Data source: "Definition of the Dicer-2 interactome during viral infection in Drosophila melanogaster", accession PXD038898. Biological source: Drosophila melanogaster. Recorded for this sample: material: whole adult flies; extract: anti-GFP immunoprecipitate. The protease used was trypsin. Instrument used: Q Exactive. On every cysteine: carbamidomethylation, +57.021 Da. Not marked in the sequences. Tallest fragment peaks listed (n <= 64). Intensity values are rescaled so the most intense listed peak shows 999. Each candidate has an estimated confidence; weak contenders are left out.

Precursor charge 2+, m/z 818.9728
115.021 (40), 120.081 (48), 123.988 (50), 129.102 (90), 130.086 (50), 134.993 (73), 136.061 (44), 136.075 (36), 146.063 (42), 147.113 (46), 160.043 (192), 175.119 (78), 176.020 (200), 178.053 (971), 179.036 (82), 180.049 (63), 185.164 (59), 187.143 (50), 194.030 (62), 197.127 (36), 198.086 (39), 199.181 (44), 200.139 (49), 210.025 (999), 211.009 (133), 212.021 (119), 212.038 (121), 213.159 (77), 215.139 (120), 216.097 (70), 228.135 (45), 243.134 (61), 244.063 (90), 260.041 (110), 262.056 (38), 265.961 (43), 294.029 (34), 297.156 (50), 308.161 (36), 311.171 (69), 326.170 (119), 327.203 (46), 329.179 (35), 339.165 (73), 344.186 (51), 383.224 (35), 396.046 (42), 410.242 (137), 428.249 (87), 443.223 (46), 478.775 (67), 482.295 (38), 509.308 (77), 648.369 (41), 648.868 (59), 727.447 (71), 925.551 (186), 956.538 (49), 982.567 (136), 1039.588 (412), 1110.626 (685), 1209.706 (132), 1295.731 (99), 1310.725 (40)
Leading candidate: VLNTVAGGPTPTQLLR (prob. 99%)
Modifications: none; Calculated monoisotopic mass: 1635.9308 Da; Bond coverage: 9 of 15; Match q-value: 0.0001; Protein match: Protein Obscurin (Obsc, A8DYP0); Taxon: Drosophila melanogaster; Residues whose order the peaks leave open: V1-L2, P9-T10, P11-L15
Matched peaks:
115.021 40 unknown
120.081 48 unknown
123.988 50 unknown
129.102 90 unknown
130.086 50 unknown
134.993 73 unknown
136.061 44 unknown
136.075 36 unknown
146.063 42 unknown
147.113 46 unknown
160.043 192 unknown
175.119 78 y1
176.020 200 unknown
178.053 971 unknown
179.036 82 unknown
180.049 63 unknown
185.164 59 a2
187.143 50 unknown
194.030 62 unknown
197.127 36 unknown
198.086 39 unknown
199.181 44 unknown
200.139 49 unknown
210.025 999 unknown
211.009 133 unknown
212.021 119 unknown
212.038 121 unknown
213.159 77 b2
215.139 120 unknown
216.097 70 unknown
228.135 45 VAG internal
243.134 61 unknown
244.063 90 unknown
260.041 110 unknown
262.056 38 unknown
265.961 43 unknown
294.029 34 unknown
297.156 50 unknown
308.161 36 unknown
311.171 69 LNT-H2O internal
326.170 119 unknown
327.203 46 b3
329.179 35 LNT internal
339.165 73 unknown
344.186 51 unknown
383.224 35 unknown
396.046 42 unknown
410.242 137 b4-H2O
428.249 87 b4
443.223 46 unknown
478.775 67 unknown
482.295 38 unknown
509.308 77 b5-H2O
648.369 41 unknown
648.868 59 unknown
727.447 71 y6
925.551 186 y8
956.538 49 unknown
982.567 136 y9
1039.588 412 y10
1110.626 685 y11
1209.706 132 y12
1295.731 99 unknown
1310.725 40 y13